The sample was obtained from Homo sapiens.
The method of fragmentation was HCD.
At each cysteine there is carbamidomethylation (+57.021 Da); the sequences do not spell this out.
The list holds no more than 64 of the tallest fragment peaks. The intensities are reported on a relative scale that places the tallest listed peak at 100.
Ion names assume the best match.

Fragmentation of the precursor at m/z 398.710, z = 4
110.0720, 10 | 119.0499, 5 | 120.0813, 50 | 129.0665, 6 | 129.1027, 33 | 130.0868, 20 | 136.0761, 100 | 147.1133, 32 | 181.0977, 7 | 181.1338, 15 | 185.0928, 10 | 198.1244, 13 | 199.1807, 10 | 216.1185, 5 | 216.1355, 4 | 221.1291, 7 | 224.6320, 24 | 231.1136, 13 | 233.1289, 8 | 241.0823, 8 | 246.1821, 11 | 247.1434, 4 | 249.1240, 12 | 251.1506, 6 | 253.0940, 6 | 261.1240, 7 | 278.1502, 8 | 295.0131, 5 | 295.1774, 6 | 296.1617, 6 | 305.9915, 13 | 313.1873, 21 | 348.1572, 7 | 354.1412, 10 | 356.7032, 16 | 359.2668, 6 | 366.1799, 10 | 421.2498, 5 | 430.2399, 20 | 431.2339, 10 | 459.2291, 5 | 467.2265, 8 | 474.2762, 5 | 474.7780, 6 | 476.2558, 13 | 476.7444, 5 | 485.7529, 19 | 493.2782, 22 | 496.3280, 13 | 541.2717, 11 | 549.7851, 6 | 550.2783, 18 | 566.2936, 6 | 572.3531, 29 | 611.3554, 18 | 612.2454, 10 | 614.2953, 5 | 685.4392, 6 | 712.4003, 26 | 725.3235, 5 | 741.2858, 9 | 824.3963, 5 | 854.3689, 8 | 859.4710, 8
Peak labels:
H immonium	110.0720
F immonium	120.0813
y1-H2O+	129.1027
y1-NH3+	130.0868
Y immonium	136.0761
y1+	147.1133
int(SP)	185.0928
b2-H2O+	198.1244
b2+	216.1355
int(FT-CO)	221.1291
int(FT-H2O)	231.1136
int(PY-CO)	233.1289
y2+	246.1821
int(FT)	249.1240
int(HL)	251.1506
int(DH)	253.0940
int(PY)	261.1240
b3-H2O+	295.1774
b3-NH3+	296.1617
b3+	313.1873
int(SPY)	348.1572
int(TDH)	354.1412
y6++	356.7032
y3+	359.2668
int(DHL)	366.1799
y7++	430.2399
b4-NH3+	459.2291
int(TDHL)	467.2265
b4+	476.2558
y8-H2O++	485.7529
y4+	496.3280
y9-H2O++	549.7851
y9-NH3++	550.2783
y5+	611.3554
y6+	712.4003
y7+	859.4710
Leading candidate: KSPYQEFTDHLVK (confidence 99%)
PTMs: none | Formula: C73H110N18O22 | Calculated monoisotopic mass: 1590.8042 Da | Matched intensity: 69% | Bonds covered: 10 of 12 | Protein match: Small ribosomal subunit protein uS5 (RPS2, P15880) | Location: 263-275 | Taxon: Homo sapiens | Precursor neutral mass: 1590.811 Da